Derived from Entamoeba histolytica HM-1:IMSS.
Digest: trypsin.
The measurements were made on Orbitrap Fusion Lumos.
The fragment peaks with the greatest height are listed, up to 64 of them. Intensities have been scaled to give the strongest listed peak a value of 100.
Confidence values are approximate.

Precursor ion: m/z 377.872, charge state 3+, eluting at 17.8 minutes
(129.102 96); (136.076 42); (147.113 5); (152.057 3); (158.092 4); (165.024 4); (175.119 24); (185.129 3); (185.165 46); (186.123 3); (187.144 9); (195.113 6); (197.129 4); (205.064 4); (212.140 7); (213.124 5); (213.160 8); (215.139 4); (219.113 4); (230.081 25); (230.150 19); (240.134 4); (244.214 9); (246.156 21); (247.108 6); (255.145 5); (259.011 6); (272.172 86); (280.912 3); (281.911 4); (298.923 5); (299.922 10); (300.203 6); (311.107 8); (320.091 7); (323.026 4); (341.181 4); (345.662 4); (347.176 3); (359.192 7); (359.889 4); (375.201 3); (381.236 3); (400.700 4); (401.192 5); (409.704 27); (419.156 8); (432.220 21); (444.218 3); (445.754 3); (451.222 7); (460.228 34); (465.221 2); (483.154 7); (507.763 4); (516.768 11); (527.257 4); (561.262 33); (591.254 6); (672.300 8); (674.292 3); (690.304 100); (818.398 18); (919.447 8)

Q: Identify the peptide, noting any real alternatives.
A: VITKEEGEAR [99%]

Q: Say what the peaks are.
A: y1-NH3 at 158.092 | y1 at 175.119 | a2 at 185.165 | int. IT-CO at 187.144 | int. IT-H2O at 197.129 | int. TK-H2O at 212.140 | b2 at 213.160 | int. IT at 215.139 | int. TK at 230.150 | y2 at 246.156 | int. TKE-H2O at 341.181 | int. TKE at 359.192 | y3 at 375.201 | y7-H2O++ at 400.700 | y7-NH3++ at 401.192 | y7++ at 409.704 | y4 at 432.220 | y8-H2O++ at 451.222 | y8++ at 460.228 | y9-H2O++ at 507.763 | y9++ at 516.768 | y5 at 561.262 | y6-H2O at 672.300 | y6 at 690.304 | y7 at 818.398 | y8 at 919.447

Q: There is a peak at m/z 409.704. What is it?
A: At m/z 409.704: y7++, corresponding to the last 7 residues (KEEGEAR), charge 2+.

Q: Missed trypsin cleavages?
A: 1 (after K4).

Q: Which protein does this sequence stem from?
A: Rab family GTPase (EHI_059670, B1N3J0), residues 676 to 685.